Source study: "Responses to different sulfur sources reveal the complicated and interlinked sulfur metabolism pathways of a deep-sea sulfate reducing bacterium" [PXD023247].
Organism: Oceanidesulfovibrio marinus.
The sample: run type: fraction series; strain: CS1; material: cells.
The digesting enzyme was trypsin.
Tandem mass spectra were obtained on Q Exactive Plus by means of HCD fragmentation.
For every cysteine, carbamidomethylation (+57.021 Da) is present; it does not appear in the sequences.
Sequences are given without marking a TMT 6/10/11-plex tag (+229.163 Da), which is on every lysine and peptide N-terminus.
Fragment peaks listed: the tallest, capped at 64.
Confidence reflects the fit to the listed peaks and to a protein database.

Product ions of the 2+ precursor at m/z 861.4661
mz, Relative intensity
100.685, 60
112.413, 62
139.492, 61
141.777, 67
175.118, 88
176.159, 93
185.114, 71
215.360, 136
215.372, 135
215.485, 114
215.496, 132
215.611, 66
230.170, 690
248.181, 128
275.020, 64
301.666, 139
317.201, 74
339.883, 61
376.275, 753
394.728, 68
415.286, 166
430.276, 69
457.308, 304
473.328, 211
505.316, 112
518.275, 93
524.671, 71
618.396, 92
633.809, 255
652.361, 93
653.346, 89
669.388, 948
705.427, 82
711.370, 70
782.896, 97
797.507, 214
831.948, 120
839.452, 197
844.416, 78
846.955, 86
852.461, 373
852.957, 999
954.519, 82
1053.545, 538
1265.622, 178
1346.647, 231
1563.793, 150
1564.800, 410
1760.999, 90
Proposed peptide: ARPDTSCSLEK
Match probability: 99%
Modified residues: only the fixed ones | Calculated mass: 1720.9184 Da | Matched intensity: 60% | Backbone bonds with an ion: 7 of 10 | Protein: ATP-binding protein (DQK91_04910, A0A6P1ZLJ9) | Residues: 125-135 | Precursor neutral mass: 1720.918 Da | Residues the ladder does not order: P3-D4, T5-C7
Fragment matches:
y1: 376.275
y2: 505.316
y3: 618.396
y4: 705.427
y7: 1053.545
y9: 1265.622
y10^2+: 711.370
b2: 457.308
b4: 669.388
b10: 1346.647
y7-H2O^2+: 518.275
b4-NH3: 652.361
b6-H2O: 839.452
p-H2O^2+: 852.461
p-NH3^2+: 852.957
tag ion: 230.170